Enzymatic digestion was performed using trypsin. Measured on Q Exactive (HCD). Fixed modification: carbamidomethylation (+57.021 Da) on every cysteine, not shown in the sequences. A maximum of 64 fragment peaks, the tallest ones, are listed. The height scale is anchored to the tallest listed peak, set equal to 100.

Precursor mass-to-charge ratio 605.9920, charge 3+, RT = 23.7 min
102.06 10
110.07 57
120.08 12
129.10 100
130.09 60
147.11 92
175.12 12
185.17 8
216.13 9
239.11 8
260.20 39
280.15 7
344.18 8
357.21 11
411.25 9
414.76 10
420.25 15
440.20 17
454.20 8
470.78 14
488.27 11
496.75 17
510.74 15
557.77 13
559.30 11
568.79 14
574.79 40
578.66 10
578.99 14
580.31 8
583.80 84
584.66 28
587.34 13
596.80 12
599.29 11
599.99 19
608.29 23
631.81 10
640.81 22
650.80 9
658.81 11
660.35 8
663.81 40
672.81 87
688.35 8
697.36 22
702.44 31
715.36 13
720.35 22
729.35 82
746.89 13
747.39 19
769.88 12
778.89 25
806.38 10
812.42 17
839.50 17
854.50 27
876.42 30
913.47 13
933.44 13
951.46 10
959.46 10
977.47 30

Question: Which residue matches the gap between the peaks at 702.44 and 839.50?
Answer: Spacing 137.06 -> histidine (H), residue mass 137.06.

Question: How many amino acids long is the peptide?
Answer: 16 residues.

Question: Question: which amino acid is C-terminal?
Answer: K, lysine.

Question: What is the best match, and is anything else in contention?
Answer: RAM[Oxidation]IATSETHTELVIK
ID confidence: almost certain, 99%

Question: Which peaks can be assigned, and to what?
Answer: 102.06 (immonium E), 110.07 (immonium H), 129.10 (y1-H2O), 130.09 (y1-NH3), 147.11 (y1), 239.11 (internal TH), 260.20 (y2), 280.15 (b5^2), 344.18 (internal TEL), 411.25 (y7-H2O^2), 420.25 (y7^2), 470.78 (y8^2), 488.27 (b4), 557.77 (b10^2), 559.30 (b5), 584.66 (p-CH4SO^3), 599.29 (b11-H2O^2), 599.99 (p-H2O^3), 608.29 (b11^2), 660.35 (b6), 663.81 (b12-H2O^2), 672.81 (b12^2), 702.44 (y6), 720.35 (b13-H2O^2), 729.35 (b13^2), 747.39 (b7), 769.88 (b14-H2O^2), 778.89 (b14^2), 812.42 (b8-CH4SO), 839.50 (y7), 876.42 (b8), 913.47 (b9-CH4SO), 959.46 (b9-H2O), 977.47 (b9)

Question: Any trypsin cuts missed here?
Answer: The number of missed sites is 1: after R1.

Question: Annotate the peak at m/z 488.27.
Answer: At m/z 488.27 the ion is b4, which denotes the first 4 residues (RAMI), charge 1+.